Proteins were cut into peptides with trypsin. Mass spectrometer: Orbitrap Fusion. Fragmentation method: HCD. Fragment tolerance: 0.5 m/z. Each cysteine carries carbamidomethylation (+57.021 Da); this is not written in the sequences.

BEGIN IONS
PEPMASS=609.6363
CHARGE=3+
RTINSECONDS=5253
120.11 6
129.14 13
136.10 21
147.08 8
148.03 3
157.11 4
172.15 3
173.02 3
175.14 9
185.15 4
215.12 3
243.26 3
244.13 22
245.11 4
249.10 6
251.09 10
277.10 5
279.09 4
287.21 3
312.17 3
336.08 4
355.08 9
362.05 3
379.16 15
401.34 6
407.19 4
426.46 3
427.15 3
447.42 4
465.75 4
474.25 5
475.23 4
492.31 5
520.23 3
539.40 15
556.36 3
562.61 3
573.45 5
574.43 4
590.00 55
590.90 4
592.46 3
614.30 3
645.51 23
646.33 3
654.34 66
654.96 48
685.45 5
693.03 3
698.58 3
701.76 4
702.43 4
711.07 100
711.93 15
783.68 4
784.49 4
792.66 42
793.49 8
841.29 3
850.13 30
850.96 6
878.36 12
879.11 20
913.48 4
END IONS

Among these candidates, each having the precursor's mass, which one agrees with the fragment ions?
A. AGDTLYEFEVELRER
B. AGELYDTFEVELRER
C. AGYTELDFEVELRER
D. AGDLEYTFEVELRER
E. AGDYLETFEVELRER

E

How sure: high
Interpreted peaks: imm(F) at 120.11 | b2 at 129.14 | imm(Y) at 136.10 | y1 at 175.14 | b3 at 244.13 | a4 at 379.16 | b4 at 407.19 | y7^2+ at 465.75 | b5 at 520.23 | y8^2+ at 539.40 | y4-NH3 at 556.36 | y4 at 573.45 | y9^2+ at 590.00 | y10-H2O^2+ at 645.51 | y10^2+ at 654.34 | y5 at 702.43 | y11^2+ at 711.07 | y12^2+ at 792.66 | y13^2+ at 850.13 | y14^2+ at 878.36